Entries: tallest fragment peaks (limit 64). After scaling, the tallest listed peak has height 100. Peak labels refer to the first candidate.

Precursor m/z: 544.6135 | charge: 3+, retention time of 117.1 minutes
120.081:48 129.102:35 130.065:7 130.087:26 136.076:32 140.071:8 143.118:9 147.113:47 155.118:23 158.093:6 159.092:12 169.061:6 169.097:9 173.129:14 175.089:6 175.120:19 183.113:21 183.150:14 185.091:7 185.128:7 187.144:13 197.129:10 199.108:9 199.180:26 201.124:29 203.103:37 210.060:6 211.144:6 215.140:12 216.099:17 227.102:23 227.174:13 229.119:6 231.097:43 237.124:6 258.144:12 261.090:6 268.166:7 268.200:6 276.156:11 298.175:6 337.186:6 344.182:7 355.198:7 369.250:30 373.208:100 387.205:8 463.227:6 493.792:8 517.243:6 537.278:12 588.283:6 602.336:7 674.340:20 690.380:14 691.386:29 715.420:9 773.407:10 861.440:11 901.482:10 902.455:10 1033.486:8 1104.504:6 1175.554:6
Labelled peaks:
* 175.120 = y1 +R
* 537.278 = y4 +TFN
* 674.340 = y5 +H
* 773.407 = y6 +V
* 387.205 = y6²⁺
* 902.455 = y7 +E
* 1033.486 = y8 +M
* 517.243 = y8²⁺
* 1104.504 = y9 +A
* 1175.554 = y10 +A
* 588.283 = y10²⁺
* 231.097 = b2 +TE
* 344.182 = b3 +L
* 158.093 = y1-NH3
* 203.103 = a2
* 369.250 = int. LLAA
* 120.081 = F immonium
Leading candidate: TELLAAMEVHTFNR, firm
Formula: C71H114N20O22S
Theoretical neutral mass: 1630.8137 Da
Mass error: +3.0 ppm
Cleavages seen: 10 of 13
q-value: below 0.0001
Taxon: Caenorhabditis elegans
Precursor neutral mass: 1630.819 Da

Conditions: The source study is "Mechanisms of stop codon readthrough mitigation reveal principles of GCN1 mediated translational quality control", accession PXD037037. Species listed for the study: Caenorhabditis elegans and Homo sapiens. The proteins underwent trypsin digestion. The measurements used Q Exactive HF as the mass spectrometer and HCD for fragmentation.